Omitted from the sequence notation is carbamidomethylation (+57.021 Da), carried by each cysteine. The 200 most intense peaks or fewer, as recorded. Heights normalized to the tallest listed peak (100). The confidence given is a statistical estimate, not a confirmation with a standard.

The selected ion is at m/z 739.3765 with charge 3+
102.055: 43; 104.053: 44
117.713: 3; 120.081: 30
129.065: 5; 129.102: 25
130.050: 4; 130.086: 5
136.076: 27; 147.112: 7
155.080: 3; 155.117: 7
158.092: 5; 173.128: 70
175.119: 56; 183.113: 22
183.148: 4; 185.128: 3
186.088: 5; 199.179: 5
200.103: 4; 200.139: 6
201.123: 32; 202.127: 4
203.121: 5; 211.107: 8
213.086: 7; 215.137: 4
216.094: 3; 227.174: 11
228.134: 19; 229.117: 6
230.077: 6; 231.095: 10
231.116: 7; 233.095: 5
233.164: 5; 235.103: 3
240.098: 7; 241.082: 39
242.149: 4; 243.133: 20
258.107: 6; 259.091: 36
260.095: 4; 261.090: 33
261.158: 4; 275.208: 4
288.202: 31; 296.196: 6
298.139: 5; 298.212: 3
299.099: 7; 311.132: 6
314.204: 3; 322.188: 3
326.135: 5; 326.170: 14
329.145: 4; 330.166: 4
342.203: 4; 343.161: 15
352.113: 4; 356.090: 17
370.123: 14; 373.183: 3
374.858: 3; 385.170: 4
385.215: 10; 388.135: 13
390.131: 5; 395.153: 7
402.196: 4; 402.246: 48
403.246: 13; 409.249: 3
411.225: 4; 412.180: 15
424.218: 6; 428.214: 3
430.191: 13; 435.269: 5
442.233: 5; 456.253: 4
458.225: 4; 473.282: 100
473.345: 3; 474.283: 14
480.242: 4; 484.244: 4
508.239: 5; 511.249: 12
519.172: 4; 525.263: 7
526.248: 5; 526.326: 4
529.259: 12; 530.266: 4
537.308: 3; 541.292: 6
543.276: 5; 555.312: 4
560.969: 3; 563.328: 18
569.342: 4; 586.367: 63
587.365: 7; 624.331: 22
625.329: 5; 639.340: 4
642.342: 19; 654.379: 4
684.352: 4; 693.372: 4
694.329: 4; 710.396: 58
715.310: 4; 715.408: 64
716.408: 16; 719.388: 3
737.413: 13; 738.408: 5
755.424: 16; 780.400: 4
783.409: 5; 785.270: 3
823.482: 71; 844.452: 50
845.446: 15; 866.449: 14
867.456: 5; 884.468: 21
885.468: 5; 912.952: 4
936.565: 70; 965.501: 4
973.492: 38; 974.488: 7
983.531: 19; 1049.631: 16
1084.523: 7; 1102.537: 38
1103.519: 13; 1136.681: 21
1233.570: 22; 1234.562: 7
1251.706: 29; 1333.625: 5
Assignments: 175.12 y1 +R | 288.20 y2 +L | 402.25 y3 +N | 473.28 y4 +A | 586.37 y5 +L | 715.41 y6 +E | 844.45 y7 +E | 973.49 y8 +E | 1102.54 y9 +E | 1233.57 y10 +M | 201.12 b2 +TV | 330.17 b3 +E | 458.23 b4 +Q | 529.26 b5 +A | 642.34 b6 +L | 755.42 b7 +L | 884.47 b8 +E | 983.53 b9 +V | 158.09 y1-NH3 | 385.22 y3-NH3 | 456.25 y4-NH3 | 569.34 y5-NH3 | 1084.52 y9-H2O | 183.11 b2-H2O | 511.25 b5-H2O | 624.33 b6-H2O | 737.41 b7-H2O | 866.45 b8-H2O | 173.13 a2 | 185.13 internal AL | 186.09 internal AN | 199.18 internal LL-CO | 200.10 internal QA | 203.12 internal VM-CO | 211.11 internal VE-H2O | 215.14 internal LE-CO | 227.17 internal LL | 229.12 internal VE | 231.10 internal EE-CO | 231.12 internal VM | 233.10 internal ME-CO | 240.10 internal EQ-H2O | 241.08 internal EE-H2O | 243.13 internal LE | 258.11 internal EQ | 259.09 internal EE | 261.09 internal ME | 298.21 internal ALL | 311.13 internal EQA-H2O | 329.15 internal EQA | 342.20 internal LEV | 370.12 internal EEE-H2O | 388.14 internal EEE | 390.13 internal MEE | 428.21 internal VEQA | 519.17 internal MEEE | 102.06 E immonium | 104.05 M immonium | 202.13 b2 M+1 | 260.10 internal EE M+1 | 403.25 y3 M+1 | 474.28 y4 M+1 | 530.27 b5 M+1 | 587.37 y5 M+1 | 625.33 b6-H2O M+1 | 716.41 y6 M+1 | 867.46 b8-H2O M+1 | 885.47 b8 M+1 | 974.49 y8 M+1
First choice: TVEQALLEVMEEEELANLR
Match probability: 0.99
Formula: C94H158N24O35S | Monoisotopic mass: 2215.1042 Da | Mass error: +1.6 ppm | Intensity explained: 62% | Bonds covered: 17 of 18 | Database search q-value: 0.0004 | Protein match: Uncharacterized protein (TRIADDRAFT_56411, B3RY22) | Residues: 181-199 | Precursor neutral mass: 2215.108 Da | Residues whose order the peaks leave open: T1-V2
Probably mixed in: LNDSLLLFQFLR (2+), giving 228.13 b2 | 343.16 b3 | 430.19 b4 | 435.27 y3 | 543.28 b5 | 563.33 y4 | 710.40 y5 | 823.48 y6 | 936.57 y7 | 1136.68 y9 | 1251.71 y10

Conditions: Sample origin: Trichoplax sp. H2. Conditions of this sample: material: whole animals. Protease used: trypsin. Acquisition details: instrument Q Exactive, fragmentation HCD.